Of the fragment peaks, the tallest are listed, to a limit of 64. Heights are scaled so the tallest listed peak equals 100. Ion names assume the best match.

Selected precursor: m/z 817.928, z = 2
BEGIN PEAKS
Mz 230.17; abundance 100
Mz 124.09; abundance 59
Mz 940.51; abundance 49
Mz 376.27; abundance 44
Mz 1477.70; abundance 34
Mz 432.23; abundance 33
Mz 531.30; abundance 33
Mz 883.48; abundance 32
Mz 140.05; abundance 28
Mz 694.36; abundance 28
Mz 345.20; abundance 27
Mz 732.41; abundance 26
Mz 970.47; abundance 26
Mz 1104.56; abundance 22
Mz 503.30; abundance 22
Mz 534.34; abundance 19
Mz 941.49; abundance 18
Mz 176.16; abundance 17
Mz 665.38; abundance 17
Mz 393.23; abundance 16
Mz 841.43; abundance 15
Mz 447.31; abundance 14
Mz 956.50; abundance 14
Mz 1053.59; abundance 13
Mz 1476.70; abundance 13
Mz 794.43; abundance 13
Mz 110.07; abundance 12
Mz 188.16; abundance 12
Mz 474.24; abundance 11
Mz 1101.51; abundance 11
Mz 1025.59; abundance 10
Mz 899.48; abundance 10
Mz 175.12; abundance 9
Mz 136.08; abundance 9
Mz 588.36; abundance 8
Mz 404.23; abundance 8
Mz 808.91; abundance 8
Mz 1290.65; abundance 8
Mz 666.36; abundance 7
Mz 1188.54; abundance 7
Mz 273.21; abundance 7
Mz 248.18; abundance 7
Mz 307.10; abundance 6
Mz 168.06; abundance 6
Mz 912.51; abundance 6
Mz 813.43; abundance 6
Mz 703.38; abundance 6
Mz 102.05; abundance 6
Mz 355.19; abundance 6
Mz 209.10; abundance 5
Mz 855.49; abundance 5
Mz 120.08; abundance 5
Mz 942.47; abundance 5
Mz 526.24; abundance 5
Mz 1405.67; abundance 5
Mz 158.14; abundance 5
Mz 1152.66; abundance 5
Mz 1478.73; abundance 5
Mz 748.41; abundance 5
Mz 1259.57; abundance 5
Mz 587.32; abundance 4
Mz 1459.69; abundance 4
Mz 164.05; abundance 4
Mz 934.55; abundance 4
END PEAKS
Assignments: y1 (376.27), y2 (447.31), y3 (534.34), y4 (665.38), y5 (794.43), y6 (941.49), y7 (1104.56), y9 (1290.65), b1 (345.20), b2 (432.23), b3 (531.30), b4 (694.36), b5 (841.43), b6 (970.47), b7 (1101.51), b8 (1188.54), b9 (1259.57), a2 (404.23), a3 (503.30), a4 (666.36), a5 (813.43), a6 (942.47), parent-H2O^2 (808.91), E immonium (102.05), F immonium (120.08), Y immonium (136.08), whole tag (230.17)
Assignment: (tmt)-DSVYFEMSAK(tmt) (99%)
Formula: C68[13C]8H117N13[15N]2O22S
Calculated mass: 1633.8427 Da
Bonds covered: 9 of 9
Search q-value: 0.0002
Measured neutral mass: 1633.841 Da
Order not shown by the fragments: none

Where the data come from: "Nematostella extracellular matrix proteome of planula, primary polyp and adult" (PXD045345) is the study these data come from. Biological source: Nematostella vectensis. Protein cleavage by trypsin. The mass spectrometer used for acquisition was Q Exactive.